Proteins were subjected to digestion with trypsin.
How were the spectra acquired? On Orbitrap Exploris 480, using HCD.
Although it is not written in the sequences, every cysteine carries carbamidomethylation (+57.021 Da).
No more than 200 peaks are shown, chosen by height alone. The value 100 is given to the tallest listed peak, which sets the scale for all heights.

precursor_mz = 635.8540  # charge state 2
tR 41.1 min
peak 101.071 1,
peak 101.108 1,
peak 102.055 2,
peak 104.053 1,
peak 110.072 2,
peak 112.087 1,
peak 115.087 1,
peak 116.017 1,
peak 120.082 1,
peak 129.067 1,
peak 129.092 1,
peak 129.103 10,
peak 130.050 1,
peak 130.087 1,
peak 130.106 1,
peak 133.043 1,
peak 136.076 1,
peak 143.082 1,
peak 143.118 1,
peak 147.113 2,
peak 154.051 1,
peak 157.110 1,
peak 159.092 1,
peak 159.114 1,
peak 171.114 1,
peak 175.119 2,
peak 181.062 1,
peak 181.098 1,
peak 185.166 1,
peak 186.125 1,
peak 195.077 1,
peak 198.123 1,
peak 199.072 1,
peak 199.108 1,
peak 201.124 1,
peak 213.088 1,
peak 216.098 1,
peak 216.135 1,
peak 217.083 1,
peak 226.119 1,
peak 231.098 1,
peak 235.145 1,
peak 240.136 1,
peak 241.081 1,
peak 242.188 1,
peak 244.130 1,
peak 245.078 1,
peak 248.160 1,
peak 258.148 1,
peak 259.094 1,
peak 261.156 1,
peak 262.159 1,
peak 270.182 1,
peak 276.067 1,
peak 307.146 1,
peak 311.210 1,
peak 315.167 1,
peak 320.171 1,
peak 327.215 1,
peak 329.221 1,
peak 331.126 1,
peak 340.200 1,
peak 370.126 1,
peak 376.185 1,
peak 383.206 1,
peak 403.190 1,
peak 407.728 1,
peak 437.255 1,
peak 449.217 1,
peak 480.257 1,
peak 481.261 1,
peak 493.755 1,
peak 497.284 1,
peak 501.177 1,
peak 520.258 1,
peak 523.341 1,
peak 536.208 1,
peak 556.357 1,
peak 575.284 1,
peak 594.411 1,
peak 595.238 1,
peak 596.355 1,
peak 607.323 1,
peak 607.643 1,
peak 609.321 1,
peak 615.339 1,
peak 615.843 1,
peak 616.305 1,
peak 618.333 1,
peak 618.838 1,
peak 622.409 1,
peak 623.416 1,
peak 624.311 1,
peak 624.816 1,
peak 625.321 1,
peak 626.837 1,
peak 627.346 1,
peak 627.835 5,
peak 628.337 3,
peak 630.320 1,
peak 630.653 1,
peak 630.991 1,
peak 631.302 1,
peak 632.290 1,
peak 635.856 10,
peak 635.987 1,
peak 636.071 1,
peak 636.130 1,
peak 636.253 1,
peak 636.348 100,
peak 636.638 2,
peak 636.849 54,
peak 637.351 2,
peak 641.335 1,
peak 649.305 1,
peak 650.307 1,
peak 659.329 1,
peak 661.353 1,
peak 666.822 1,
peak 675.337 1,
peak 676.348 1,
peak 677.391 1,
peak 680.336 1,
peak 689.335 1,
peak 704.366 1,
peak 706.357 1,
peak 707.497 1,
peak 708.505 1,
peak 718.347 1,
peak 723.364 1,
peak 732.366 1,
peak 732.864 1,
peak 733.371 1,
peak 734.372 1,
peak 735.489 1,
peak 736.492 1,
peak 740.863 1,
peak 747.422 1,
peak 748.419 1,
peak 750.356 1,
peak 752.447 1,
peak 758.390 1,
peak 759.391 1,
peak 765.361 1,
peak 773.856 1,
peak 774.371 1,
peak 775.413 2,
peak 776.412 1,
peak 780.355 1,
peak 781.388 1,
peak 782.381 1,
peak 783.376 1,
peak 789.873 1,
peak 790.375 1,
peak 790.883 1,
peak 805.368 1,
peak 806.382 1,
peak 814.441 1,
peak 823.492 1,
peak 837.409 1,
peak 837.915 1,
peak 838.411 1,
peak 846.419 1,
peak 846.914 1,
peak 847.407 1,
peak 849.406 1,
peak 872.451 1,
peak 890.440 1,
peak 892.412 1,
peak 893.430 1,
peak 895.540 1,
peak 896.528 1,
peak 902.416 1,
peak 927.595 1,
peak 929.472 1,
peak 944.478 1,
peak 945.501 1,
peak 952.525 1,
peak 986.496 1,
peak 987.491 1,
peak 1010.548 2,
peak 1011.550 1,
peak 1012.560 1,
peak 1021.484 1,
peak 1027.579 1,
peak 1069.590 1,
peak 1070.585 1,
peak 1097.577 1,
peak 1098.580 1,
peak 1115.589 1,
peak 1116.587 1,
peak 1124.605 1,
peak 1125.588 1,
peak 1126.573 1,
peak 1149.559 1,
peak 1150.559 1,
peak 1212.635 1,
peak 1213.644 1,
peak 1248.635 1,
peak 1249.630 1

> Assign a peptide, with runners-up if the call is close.
AVRPVVICDNK
Probability: 0.99

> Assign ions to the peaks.
m/z 101.108: imm. K
m/z 112.087: imm. R-17
m/z 129.103: y1-18
m/z 130.087: y1-17
m/z 130.106: y1-18 isotope
m/z 133.043: imm. C(cam)
m/z 143.118: a2
m/z 147.113: y1
m/z 171.114: b2
m/z 244.130: y2-17
m/z 261.156: y2
m/z 262.159: y2 isotope
m/z 327.215: b3
m/z 376.185: y3
m/z 523.341: b5
m/z 536.208: y4
m/z 594.411: a6
m/z 622.409: b6
m/z 623.416: b6 isotope
m/z 626.837: p-18(2+)
m/z 627.346: p-17(2+)
m/z 635.856: p(2+)
m/z 649.305: y5
m/z 650.307: y5 isotope
m/z 707.497: a7
m/z 708.505: a7 isotope
m/z 735.489: b7
m/z 736.492: b7 isotope
m/z 944.478: y8
m/z 1010.548: b9
m/z 1011.550: b9 isotope
m/z 1012.560: b9 2nd isotope
m/z 1124.605: b10

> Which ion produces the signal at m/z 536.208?
At m/z 536.208: y4, corresponding to the last 4 residues (CDNK), charge 1+.

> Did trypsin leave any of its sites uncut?
None were missed.

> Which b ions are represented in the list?
b2, b3, b5, b6, b7, b9 and b10.

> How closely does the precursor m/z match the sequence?
Taking 635.8504 as the calculated m/z, the error equals +5.6 ppm.